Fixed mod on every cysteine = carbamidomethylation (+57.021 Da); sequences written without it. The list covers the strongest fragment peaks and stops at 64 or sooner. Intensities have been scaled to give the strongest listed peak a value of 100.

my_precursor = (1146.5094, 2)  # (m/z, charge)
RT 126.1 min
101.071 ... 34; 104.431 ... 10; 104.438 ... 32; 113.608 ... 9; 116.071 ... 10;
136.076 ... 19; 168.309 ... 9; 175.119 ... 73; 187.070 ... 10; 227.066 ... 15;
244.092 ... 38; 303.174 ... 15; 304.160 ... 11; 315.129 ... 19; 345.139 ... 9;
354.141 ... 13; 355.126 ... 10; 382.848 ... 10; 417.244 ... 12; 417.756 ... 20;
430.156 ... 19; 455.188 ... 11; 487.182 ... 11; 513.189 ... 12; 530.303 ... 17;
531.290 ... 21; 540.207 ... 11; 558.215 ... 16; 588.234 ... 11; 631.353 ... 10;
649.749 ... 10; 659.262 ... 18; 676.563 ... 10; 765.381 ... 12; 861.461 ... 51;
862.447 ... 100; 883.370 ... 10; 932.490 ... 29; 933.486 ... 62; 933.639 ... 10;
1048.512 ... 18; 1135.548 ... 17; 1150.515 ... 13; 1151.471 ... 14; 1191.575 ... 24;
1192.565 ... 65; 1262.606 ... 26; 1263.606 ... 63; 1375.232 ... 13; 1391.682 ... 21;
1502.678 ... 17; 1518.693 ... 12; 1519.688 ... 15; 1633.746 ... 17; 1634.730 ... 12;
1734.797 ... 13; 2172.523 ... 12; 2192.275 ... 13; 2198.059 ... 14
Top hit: ADQDQTNQQAGSDAPSFNLQ(deam)R (0.95)
Formula: C92H142N30O39
Theoretical neutral mass: 2291.0050 Da
Intensity explained: 59%
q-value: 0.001
Taxon: Bordetella bronchiseptica
Observed mass: 2291.004 Da
Order not fixed by the main ion series: A1-D2, S16-F17
Peak assignments: 862.447: y7 | 175.119: y1 | 1192.565: y11 | 1263.606: y12 | 933.486: y8 | 244.092: internal-DQ | 101.071: imm(Q) | 531.290: y4 | 1391.682: y13 | 315.129: b3 | 430.156: b4 | 659.262: b6 | 1048.512: y9 | 1502.678: y14-NH3 | 1633.746: y15 | 1135.548: y10 | 558.215: b5 | 1519.688: y14 | 1734.797: y16 | 765.381: y6 | 417.244: y3 | 540.207: b5-H2O | 304.160: y2 | 883.370: b8-H2O | 187.070: b2 | 345.139: internal-DQT

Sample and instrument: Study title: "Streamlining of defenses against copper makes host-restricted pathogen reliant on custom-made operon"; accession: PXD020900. Sample: Bordetella bronchiseptica. Digested with trypsin. Which instrument? Q Exactive.